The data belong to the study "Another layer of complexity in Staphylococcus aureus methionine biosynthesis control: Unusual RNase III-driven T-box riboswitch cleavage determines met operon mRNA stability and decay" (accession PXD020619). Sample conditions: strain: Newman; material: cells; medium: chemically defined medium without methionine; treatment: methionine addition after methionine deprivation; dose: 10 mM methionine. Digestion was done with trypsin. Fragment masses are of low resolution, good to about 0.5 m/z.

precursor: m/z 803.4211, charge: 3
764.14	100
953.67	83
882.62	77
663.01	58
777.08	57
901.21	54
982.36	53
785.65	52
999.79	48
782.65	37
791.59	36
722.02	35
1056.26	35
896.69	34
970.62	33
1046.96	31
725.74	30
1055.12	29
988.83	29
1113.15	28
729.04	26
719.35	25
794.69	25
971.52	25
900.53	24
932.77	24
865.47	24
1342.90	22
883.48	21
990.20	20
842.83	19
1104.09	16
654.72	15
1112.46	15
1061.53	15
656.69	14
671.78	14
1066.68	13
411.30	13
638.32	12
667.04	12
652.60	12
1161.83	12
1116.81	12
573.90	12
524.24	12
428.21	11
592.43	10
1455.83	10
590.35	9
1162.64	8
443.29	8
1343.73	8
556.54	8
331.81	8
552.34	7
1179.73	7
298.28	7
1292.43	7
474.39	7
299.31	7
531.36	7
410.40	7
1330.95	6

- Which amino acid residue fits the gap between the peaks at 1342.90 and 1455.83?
  The step is 112.93; leucine or isoleucine (L/I) has residue mass 113.08 and matches it.

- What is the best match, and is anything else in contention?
  YAYQNEIPVTYLGNGSNIIIR[Label:13C(6)15N(4)] 0.99

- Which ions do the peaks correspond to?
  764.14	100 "y14²⁺"
953.67	83 "y9"
882.62	77 "b7"
663.01	58 "b11-H2O²⁺"
777.08	57 "none"
901.21	54 "none"
982.36	53 "none"
785.65	52 "none"
999.79	48 "b18²⁺"
782.65	37 "y7"
791.59	36 "none"
722.02	35 "none"
1056.26	35 "b19²⁺"
896.69	34 "y8"
970.62	33 "none"
1046.96	31 "none"
725.74	30 "y6"
1055.12	29 "none"
988.83	29 "none"
1113.15	28 "none"
729.04	26 "none"
719.35	25 "none"
794.69	25 "none"
971.52	25 "none"
900.53	24 "none"
932.77	24 "none"
865.47	24 "b7-NH3"
1342.90	22 "b11"
883.48	21 "b7 iso1"
990.20	20 "none"
842.83	19 "b15²⁺"
1104.09	16 "none"
654.72	15 "none"
1112.46	15 "none"
1061.53	15 "none"
656.69	14 "none"
671.78	14 "none"
1066.68	13 "y10"
411.30	13 "y3"
638.32	12 "none"
667.04	12 "none"
652.60	12 "none"
1161.83	12 "none"
1116.81	12 "none"
573.90	12 "none"
524.24	12 "none"
428.21	11 "none"
592.43	10 "none"
1455.83	10 "b12"
590.35	9 "b10²⁺"
1162.64	8 "none"
443.29	8 "none"
1343.73	8 "b11 iso1"
556.54	8 "none"
331.81	8 "none"
552.34	7 "none"
1179.73	7 "b10"
298.28	7 "y2"
1292.43	7 "none"
474.39	7 "none"
299.31	7 "none"
531.36	7 "none"
410.40	7 "none"
1330.95	6 "y12"

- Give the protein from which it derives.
  UDP-N-acetylenolpyruvoylglucosamine reductase (murB, A6QF47), residues 55 to 75.